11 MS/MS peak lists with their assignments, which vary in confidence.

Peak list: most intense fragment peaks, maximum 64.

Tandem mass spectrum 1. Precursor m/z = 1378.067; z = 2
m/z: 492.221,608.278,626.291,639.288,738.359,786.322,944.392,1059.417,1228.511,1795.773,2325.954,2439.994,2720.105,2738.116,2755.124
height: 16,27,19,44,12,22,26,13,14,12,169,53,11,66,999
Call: EWNPVC[+57.0215]GTN[+0.9840]GFTYSNEC[+57.0215]VFC[+57.0215]NAK [0.90]
Ion assignments: 492.221 y4 | 608.278 b5-H2O | 626.291 b5 | 639.288 y5 | 738.359 y6 | 786.322 b6 | 944.392 b8 | 1059.417 b9 | 1228.511 y10 | 2325.954 y20 | 2439.994 y21 | 2755.124 parent

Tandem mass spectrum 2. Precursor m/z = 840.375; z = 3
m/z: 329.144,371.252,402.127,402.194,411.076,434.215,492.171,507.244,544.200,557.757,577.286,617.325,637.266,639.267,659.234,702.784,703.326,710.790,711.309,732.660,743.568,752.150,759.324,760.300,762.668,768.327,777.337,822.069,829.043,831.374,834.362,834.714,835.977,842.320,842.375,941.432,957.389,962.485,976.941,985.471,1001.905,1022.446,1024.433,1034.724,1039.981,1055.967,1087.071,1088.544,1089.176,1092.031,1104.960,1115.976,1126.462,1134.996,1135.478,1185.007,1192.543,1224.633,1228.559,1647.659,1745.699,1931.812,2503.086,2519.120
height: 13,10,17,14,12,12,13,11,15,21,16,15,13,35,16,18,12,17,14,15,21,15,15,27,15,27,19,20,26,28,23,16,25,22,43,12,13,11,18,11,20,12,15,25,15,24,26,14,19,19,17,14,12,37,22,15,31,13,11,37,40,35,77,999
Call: none found

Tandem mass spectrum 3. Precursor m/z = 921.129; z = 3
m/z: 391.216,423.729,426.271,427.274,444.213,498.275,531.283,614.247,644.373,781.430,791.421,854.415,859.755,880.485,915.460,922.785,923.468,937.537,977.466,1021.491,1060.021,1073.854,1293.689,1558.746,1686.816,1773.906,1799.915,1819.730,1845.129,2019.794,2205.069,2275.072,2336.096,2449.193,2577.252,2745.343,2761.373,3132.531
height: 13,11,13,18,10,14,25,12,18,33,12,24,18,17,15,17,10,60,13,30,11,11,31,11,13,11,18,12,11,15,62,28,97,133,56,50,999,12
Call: AIQIMYQNLQQDGLENVHLEQVR and a sodium ion in place of a proton (+21.982 Da), position not fixed by the fragments [0.90]
Ion assignments: 391.216 y6(2+) | 426.271 b4 | 531.283 y4 | 644.373 y5 | 781.430 y6 | 859.755 y21(3+) | 880.485 y7 | 915.460 parent-NH3(3+) | 1021.491 y17(2+) | 1293.689 y11 | 1558.746 y13 | 1686.816 y14 | 1799.915 y15 | 2205.069 y18 | 2336.096 y19 | 2449.193 y20 | 2577.252 y21 | 2761.373 parent

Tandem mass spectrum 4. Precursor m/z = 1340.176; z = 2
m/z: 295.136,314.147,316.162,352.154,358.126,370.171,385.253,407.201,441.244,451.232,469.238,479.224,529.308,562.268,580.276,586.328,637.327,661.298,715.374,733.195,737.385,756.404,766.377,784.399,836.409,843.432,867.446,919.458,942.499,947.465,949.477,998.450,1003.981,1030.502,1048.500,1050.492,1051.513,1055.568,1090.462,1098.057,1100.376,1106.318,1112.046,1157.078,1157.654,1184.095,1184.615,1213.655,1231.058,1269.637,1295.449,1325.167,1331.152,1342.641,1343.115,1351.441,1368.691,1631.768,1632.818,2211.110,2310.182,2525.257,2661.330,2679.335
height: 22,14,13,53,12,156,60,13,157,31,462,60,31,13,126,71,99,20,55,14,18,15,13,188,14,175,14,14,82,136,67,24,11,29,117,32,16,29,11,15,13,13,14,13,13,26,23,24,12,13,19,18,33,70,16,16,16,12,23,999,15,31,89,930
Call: [+26.0157]-AGGTGVPAFYTPTGYGTLVQEGGSPIR [0.90]
Ion assignments: 295.136 b4-H2O | 316.162 internal PAF | 370.171 b5 | 385.253 y3 | 441.244 a6 | 451.232 b6-H2O | 469.238 b6 | 529.308 y5 | 580.276 internal PAFYT | 586.328 y6 | 637.327 b8 | 715.374 y7 | 756.404 a9 | 766.377 b9-H2O | 784.399 b9 | 843.432 y8 | 942.499 y9 | 947.465 b10 | 1030.502 b11-H2O | 1048.500 b11 | 1055.568 y10 | 1184.095 y23(2+) | 1213.655 y12 | 1331.152 parent-H2O(2+) | 2211.110 y21 | 2310.182 y22 | 2525.257 y25 | 2679.335 parent

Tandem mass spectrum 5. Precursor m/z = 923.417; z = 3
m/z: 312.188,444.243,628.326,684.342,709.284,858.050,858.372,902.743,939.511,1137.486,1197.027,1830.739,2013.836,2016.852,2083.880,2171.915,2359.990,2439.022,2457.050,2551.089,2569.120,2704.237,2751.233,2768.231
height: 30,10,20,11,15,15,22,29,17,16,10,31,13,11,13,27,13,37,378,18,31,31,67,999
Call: TPLPSTSAAITINC[+57.0215]HTC[+57.0215]AYM[+15.9949]NDDAK [0.90]
Cleavage: one end was not made by the enzyme
Ion assignments: 312.188 b3 | 709.284 y6 | 939.511 b10 | 2013.836 y17 | 2171.915 y19 | 2359.990 y21 | 2439.022 y22-H2O | 2457.050 y22 | 2551.089 b23 | 2768.231 parent

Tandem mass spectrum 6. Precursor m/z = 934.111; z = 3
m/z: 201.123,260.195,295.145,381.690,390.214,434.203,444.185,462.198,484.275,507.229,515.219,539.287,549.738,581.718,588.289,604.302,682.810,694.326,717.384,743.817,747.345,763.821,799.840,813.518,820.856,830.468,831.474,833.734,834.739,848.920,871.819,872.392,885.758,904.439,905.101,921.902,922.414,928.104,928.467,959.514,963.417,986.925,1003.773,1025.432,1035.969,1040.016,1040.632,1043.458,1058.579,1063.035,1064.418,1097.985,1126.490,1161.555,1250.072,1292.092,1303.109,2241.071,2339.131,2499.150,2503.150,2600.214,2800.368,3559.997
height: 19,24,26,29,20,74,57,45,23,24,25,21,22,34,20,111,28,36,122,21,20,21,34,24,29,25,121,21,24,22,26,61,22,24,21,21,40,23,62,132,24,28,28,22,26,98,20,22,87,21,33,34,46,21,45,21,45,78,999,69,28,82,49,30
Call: SITC[+57.0215]PYPDAVC[+57.0215]ISQQVELIVDSQR + a sodium ion in place of a proton (+21.982 Da) (site open) [0.40] or anything else [0.60]
Ion assignments: 201.123 b2 | 390.214 y3 | 434.203 a4 | 444.185 b4-H2O | 462.198 b4 | 604.302 y5 | 717.384 y6 | 830.468 y7 | 905.101 y23(3+) | 928.104 parent-H2O(3+) | 959.514 y8 | 1040.016 y18(2+) | 1058.579 y9 | 1126.490 b10 | 1161.555 y20-NH3(2+) | 1250.072 y21(2+) | 1292.092 y22-NH3(2+) | 2339.131 y20 | 2499.150 y21 | 2600.214 y22

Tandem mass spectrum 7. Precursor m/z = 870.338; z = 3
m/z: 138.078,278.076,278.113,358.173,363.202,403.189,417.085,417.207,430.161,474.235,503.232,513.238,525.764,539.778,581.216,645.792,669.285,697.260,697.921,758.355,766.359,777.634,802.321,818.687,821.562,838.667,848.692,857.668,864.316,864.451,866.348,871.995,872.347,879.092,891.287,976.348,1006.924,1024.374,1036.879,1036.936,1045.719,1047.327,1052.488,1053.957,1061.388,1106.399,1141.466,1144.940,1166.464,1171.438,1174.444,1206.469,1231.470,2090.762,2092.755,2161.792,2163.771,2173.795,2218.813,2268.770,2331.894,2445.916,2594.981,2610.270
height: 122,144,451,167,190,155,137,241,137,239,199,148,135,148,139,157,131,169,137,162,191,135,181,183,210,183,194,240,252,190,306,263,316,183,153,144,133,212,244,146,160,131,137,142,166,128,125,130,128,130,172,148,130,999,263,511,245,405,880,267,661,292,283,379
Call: RIAVEYSDSDDDSEFDENDWSD [0.35] or anything else [0.65]
Ion assignments: 2268.770 y19

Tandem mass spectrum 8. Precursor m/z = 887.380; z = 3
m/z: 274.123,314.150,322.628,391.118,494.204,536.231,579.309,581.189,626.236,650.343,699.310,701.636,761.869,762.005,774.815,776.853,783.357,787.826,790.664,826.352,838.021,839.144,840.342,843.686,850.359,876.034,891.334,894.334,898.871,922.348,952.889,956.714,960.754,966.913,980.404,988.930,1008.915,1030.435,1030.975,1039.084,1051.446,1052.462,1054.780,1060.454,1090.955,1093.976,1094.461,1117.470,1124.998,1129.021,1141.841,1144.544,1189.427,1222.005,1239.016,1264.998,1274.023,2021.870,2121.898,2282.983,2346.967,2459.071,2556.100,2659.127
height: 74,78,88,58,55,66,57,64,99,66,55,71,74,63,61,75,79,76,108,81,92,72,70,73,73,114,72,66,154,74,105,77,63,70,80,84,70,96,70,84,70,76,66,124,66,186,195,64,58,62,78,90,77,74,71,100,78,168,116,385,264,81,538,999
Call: LAQC[+57.0215]Q[+0.9840]VYDMRPEMDSHGMFGMR [0.30] or LAQ[+0.9840]C[+57.0215]QVYDMRPEMDSHGMFGMR [0.20] or LAQC[+57.0215]QVYDMRPEMDSHGMFGMR with an M+1 precursor [0.05] or anything else [0.45]
The extra dalton could be deamidation or an isotope peak.
Ion assignments, taking the likeliest candidate: 898.871 y15(2+) | 980.404 y16(2+) | 1094.461 y18(2+) | 1264.998 y21-H2O(2+) | 1274.023 y21(2+)

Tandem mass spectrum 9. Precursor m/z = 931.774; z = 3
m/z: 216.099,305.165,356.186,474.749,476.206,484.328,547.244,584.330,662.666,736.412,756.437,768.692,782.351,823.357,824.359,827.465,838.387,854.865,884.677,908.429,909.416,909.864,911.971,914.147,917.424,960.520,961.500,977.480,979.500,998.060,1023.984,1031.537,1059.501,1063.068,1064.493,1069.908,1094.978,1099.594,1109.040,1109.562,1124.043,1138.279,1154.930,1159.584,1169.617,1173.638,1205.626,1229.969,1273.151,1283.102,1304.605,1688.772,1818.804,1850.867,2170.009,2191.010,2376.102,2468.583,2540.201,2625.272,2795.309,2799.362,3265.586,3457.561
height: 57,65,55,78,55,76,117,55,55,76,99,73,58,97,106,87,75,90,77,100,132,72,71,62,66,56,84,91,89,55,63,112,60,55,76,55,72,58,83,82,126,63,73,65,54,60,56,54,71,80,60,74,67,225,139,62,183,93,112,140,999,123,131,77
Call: APSYGAGELLDFSLADAVNQEFLATR with a potassium ion in place of a proton (+37.956 Da) (unlocalised) [0.20] or AGGWSDNILC[+57.0215]QQFC[+57.0215]SVRMHIKSQA [0.05] or anything else [0.75]
Another sequence also explains some of the peaks.
Ion assignments, taking the likeliest candidate: 476.206 b5 | 547.244 b6 | 736.412 y6 | 1124.043 y20(2+) | 1304.605 y24-NH3(2+) | 2625.272 y24

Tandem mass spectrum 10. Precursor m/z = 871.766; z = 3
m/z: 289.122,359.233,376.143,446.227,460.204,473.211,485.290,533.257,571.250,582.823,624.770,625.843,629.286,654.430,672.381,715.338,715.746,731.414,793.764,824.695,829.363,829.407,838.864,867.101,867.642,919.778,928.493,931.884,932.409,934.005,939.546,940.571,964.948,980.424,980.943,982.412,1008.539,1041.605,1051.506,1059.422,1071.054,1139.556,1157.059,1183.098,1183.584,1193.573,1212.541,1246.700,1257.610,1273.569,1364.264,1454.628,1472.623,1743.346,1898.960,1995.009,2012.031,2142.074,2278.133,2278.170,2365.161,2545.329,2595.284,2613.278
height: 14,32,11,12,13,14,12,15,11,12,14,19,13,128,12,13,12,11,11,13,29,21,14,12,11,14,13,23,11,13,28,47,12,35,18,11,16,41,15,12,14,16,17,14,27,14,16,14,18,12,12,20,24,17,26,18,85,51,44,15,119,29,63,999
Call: none found

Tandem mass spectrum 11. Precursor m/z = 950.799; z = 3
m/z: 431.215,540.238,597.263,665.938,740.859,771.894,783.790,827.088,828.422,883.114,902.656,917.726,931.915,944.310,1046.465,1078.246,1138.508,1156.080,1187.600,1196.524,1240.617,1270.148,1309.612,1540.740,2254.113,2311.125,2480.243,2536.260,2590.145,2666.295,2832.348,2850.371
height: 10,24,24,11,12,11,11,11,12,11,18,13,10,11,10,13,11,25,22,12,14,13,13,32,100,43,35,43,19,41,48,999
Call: GEQGPAGPP[+15.9949]GFQGLP[+15.9949]GPSGTTGEVGKPGER [0.35] or anything else [0.65]
Ion assignments: 540.238 b6 | 597.263 b7 | 1156.080 y24(2+) | 1187.600 y12 | 1196.524 b13 | 1309.612 b14 | 2254.113 y23 | 2311.125 y24 | 2536.260 y27 | 2850.371 parent

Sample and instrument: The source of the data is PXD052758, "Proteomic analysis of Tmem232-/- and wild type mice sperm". Taxonomy: Mus musculus. For digestion, trypsin was used. For these measurements the instrument was timsTOF Pro. Fragment peaks have been charge-reduced to 1+ wherever their charge could be determined.